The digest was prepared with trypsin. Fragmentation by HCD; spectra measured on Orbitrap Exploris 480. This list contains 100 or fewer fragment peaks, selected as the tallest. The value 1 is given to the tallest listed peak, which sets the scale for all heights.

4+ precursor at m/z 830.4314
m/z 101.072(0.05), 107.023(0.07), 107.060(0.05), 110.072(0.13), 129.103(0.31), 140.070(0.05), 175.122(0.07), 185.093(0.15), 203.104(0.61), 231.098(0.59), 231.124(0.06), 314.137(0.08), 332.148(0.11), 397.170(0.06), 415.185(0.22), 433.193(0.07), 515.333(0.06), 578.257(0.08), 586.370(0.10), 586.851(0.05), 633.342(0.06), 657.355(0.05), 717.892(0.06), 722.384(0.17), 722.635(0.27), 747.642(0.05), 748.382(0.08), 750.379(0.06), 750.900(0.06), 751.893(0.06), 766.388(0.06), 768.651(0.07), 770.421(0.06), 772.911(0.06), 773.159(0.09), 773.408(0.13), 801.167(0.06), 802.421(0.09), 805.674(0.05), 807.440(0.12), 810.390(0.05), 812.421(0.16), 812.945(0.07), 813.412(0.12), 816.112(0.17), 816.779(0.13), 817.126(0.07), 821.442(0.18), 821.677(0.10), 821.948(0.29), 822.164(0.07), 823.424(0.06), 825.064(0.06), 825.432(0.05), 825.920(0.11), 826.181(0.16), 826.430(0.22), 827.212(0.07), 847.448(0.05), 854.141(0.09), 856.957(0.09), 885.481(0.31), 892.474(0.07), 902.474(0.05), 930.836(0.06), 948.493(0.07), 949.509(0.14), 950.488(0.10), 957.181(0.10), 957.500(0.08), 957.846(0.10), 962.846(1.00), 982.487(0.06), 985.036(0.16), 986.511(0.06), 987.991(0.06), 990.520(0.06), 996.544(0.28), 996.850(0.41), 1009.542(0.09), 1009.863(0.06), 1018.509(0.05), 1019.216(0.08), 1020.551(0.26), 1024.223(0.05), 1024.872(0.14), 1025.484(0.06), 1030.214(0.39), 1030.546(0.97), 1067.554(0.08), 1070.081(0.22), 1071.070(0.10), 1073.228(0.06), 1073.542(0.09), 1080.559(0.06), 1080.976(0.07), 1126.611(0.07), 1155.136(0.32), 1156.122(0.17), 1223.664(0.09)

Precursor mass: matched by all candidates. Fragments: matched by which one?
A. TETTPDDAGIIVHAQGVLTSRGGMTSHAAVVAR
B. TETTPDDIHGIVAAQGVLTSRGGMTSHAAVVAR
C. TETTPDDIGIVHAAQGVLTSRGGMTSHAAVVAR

Candidate B.

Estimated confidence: 99%
Assignments: 175.122 y1, 515.333 y5, 586.370 y6, 750.900 y15^2, 807.440 y16^2, 856.957 y17^2, 885.481 y18^2, 949.509 y19^2, 633.342 y19^3, 985.036 y20^2, 1020.551 y21^2, 1070.081 y22^2, 1126.611 y23^2, 1155.136 y24^2, 770.421 y24^3, 1223.664 y25^2, 816.112 y25^3, 962.846 y29^3, 747.642 y30^4, 1030.214 y31^3, 772.911 y31^4, 1073.228 y32^3, 231.098 b2, 332.148 b3, 433.193 b4, 314.137 b3-H2O, 415.185 b4-H2O, 766.388 b15-H2O^2, 1073.542 b21-NH3^2, 203.104 a2, 825.920 precursor-H2O^4, 826.181 precursor-NH3^4, 578.257 int. PDDIH, 101.072 imm Q, 110.072 imm H, 773.159 y31^4 M+1, 773.408 y31^4 M+2, 826.430 precursor-NH3^4 M+1, 1030.546 y31^3 M+1